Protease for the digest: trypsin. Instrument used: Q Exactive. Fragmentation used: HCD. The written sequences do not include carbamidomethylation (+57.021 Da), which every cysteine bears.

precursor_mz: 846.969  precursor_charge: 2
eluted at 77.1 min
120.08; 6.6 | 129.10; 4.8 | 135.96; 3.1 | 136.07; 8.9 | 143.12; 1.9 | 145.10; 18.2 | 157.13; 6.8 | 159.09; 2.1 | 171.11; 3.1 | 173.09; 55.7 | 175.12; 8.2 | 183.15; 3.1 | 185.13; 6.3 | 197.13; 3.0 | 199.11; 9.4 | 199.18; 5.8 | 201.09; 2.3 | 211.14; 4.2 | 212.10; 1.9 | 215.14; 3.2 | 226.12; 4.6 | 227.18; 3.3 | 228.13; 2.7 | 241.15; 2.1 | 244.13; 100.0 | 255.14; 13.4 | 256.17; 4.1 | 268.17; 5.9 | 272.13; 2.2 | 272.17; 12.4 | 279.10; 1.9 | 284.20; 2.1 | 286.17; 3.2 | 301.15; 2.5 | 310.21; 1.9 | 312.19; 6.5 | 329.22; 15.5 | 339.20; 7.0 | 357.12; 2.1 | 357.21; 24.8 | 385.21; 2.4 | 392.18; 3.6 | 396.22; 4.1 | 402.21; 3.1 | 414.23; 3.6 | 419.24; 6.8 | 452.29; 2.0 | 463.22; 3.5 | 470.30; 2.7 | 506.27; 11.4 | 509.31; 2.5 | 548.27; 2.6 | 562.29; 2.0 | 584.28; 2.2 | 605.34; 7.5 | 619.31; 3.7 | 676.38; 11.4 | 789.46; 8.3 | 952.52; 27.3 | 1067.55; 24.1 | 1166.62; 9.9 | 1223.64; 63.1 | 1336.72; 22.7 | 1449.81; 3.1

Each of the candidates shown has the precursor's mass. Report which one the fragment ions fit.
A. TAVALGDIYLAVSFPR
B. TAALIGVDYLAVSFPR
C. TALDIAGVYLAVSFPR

B

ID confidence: 99%
Fragment assignments: 175.12 is y1, 272.17 is y2, 419.24 is y3, 506.27 is y4, 605.34 is y5, 676.38 is y6, 789.46 is y7, 952.52 is y8, 1067.55 is y9, 1166.62 is y10, 1223.64 is y11, 1336.72 is y12, 1449.81 is y13, 173.09 is b2, 244.13 is b3, 357.21 is b4, 470.30 is b5, 255.14 is y2-NH3, 402.21 is y3-NH3, 226.12 is b3-H2O, 339.20 is b4-H2O, 452.29 is b5-H2O, 509.31 is b6-H2O, 145.10 is a2, 329.22 is a4, 143.12 is internal IG-CO, 157.13 is internal AL-CO, 171.11 is internal IG, 185.13 is internal AL, 199.18 is internal LI-CO, 227.18 is internal LI, 256.17 is internal AAL, 279.10 is internal DY, 284.20 is internal LIG, 385.21 is internal IGVD, 392.18 is internal DYL, 463.22 is internal DYLA, 120.08 is immonium F, 136.07 is immonium Y